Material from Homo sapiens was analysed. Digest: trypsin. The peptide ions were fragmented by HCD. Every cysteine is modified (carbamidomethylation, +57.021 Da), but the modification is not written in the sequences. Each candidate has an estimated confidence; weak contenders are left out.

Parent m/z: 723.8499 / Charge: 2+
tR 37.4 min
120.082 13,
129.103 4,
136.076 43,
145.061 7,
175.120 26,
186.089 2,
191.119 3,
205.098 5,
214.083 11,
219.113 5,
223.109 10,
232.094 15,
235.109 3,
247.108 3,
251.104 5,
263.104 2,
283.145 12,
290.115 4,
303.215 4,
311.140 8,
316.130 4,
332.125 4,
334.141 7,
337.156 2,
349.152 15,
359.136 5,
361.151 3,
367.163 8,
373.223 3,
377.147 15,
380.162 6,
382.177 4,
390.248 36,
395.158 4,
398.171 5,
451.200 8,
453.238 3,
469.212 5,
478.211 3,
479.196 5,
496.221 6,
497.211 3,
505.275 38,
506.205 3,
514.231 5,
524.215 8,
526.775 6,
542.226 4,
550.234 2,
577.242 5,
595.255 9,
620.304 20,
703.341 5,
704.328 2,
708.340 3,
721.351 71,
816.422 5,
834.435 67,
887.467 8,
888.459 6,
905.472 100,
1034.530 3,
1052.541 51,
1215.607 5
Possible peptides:
1) SGSYFALTDDSKR [near certain]
Share of listed intensity explained: 86%; Cleavages seen: 11 of 12; Organism: Homo sapiens; Neutral mass: 1445.685 Da; Order taken from the database: S1-G2
Fragment ions: 120.082 imm F; 136.076 imm Y; 145.061 b2+; 175.120 y1+; 191.119 int. FA-CO; 214.083 b3-H2O+; 219.113 int. FA; 223.109 int. SY-CO; 232.094 b3+; 251.104 int. SY; 283.145 int. YF-CO; 303.215 y2+; 311.140 int. YF; 367.163 a4+; 373.223 y3-NH3+; 377.147 b4-H2O+; 380.162 int. SYF-H2O; 382.177 int. YFA; 390.248 y3+; 395.158 b4+; 398.171 int. SYF; 453.238 y8++; 469.212 int. SYFA; 505.275 y4+; 514.231 a5+; 524.215 b5-H2O+; 526.775 y9++; 542.226 b5+; 595.255 b6-H2O+; 620.304 y5+; 703.341 y6-H2O+; 704.328 y6-NH3+; 708.340 b7-H2O+; 721.351 y6+; 816.422 y7-H2O+; 834.435 y7+; 887.467 y8-H2O+; 905.472 y8+; 1034.530 y9-H2O+; 1052.541 y9+; 1215.607 y10+